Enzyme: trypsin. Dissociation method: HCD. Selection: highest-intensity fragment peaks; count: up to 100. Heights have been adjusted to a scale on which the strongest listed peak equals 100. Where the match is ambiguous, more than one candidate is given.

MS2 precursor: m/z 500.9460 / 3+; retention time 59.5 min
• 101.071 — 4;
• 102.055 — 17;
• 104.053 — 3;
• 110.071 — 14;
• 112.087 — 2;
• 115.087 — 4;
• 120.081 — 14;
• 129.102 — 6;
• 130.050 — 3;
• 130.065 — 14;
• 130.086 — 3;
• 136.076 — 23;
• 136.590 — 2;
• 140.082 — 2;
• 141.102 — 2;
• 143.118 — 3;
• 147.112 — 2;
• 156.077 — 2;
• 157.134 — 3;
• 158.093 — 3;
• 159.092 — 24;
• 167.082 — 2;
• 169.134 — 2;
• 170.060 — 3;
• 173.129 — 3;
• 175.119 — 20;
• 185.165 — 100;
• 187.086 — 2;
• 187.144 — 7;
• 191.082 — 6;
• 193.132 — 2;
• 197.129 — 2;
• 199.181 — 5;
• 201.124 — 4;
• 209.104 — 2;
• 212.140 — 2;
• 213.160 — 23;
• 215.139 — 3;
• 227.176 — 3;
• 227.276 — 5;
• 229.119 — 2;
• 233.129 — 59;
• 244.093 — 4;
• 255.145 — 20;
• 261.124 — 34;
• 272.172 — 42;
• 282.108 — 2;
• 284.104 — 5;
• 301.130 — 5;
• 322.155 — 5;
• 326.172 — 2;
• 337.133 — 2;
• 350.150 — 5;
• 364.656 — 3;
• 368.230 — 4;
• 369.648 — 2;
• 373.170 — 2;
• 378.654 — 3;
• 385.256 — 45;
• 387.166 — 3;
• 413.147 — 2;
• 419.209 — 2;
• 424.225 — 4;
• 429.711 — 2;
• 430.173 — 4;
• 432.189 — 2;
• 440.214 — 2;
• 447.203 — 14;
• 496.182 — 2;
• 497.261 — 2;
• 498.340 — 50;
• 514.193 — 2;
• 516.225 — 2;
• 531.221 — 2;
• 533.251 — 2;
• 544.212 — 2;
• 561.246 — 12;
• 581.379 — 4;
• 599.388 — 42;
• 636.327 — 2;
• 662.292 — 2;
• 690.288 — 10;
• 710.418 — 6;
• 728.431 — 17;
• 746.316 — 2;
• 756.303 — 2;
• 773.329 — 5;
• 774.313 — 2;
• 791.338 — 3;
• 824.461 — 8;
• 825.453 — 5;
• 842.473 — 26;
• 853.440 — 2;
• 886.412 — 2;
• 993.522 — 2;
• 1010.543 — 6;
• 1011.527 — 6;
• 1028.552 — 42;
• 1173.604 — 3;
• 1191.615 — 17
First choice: VIPYWNETILPR, 0.99
PTMs: none
Molecular formula: C72H109N17O18
Monoisotopic mass: 1499.8136 Da
Error: +1.7 ppm
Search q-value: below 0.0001
Measured neutral mass: 1499.816 Da
Order not shown by the fragments: V1-I2
Interpreted peaks: immonium E (102.055); immonium R-NH3 (112.087); immonium Y (136.076); y2++ (136.590); y1-NH3 (158.093); immonium W (159.092); y1 (175.119); a2 (185.165); internal-TI-CO (187.144); y3++ (193.132); internal-TI-H2O (197.129); internal-IL-CO (199.181); b2 (213.160); internal-TI (215.139); internal-IL (227.176); internal-PY-CO (233.129); internal-NE (244.093); y2-NH3 (255.145); internal-PY (261.124); y2 (272.172); internal-WN (301.130); internal-YW-CO (322.155); internal-YW (350.150); y3-NH3 (368.230); y3 (385.256); internal-WNE (430.173); internal-PYW (447.203); y4 (498.340); internal-WNET (531.221); internal-PYWN (561.246); y5-H2O (581.379); y5 (599.388); y10-NH3++ (636.327); internal-PYWNE (690.288); y6-H2O (710.418); y6 (728.431); internal-PYWNET (791.338); y7-H2O (824.461); y7-NH3 (825.453); y7 (842.473); y8-H2O (1010.543); y8-NH3 (1011.527); y8 (1028.552); y9-H2O (1173.604); y9 (1191.615)